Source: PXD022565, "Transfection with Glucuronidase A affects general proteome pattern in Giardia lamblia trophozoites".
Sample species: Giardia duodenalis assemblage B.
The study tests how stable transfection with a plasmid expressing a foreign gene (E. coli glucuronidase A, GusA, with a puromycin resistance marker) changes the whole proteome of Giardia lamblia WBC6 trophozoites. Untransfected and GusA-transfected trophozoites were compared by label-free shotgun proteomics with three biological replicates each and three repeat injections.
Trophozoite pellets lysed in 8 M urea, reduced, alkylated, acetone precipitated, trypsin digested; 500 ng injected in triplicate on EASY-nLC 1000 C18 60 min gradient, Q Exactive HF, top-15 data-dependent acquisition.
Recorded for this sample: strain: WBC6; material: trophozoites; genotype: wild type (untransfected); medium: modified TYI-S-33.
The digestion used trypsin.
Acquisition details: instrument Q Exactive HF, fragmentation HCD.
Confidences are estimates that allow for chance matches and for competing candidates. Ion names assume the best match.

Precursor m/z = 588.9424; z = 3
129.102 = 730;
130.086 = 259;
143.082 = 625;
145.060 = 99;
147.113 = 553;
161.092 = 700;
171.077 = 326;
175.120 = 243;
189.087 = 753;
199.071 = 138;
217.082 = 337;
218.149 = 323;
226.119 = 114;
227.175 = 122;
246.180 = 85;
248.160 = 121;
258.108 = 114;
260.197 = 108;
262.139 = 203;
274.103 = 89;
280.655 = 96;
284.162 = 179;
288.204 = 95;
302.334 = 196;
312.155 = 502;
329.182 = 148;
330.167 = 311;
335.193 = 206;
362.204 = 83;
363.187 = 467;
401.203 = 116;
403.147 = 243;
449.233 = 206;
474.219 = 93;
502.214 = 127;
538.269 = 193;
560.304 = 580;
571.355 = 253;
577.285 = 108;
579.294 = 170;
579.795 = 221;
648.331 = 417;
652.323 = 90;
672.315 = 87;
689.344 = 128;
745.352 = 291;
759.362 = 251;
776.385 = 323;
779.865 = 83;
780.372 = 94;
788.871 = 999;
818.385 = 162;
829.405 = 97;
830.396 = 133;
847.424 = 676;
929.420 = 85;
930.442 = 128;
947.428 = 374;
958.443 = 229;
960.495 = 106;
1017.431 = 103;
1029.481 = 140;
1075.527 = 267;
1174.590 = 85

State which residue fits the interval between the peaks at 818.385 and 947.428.
Gap 129.043: glutamate (E), residue mass 129.043.

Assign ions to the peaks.
147.113: y1, 248.160: y2, 335.193: y3, 560.304: y5, 280.655: y5++, 689.344: y6, 1075.527: y9, 538.269: y9++, 1174.590: y10, 652.323: y11++, 745.352: y13++, 788.871: y14++, 189.087: b2, 818.385: b8, 947.428: b9, 474.219: b9++, 129.102: y1-H2O, 130.086: y1-NH3, 672.315: y6-NH3, 579.294: y10-NH3++, 779.865: y14-H2O++, 830.396: y15-H2O++, 171.077: b2-H2O, 258.108: b3-H2O, 929.420: b9-H2O, 161.092: a2, 145.060: int SG, 226.119: int PQ, 274.103: int SGE, 403.147: int SGEE, 579.795: y10-NH3++ iso1, 780.372: y14-H2O++ iso1

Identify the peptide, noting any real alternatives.
STSGEEVKEEEPQSTK
Estimated probability: 0.99
Alternative assignments: -
Likely co-fragmented peptide: DTIAQAQSGTGK, charge 2, m/z 588.80; its peaks: 217.082: b2, 330.167: b3, 362.204: y4, 401.203: b4, 449.233: y5, 648.331: y7, 776.385: y8, 847.424: y9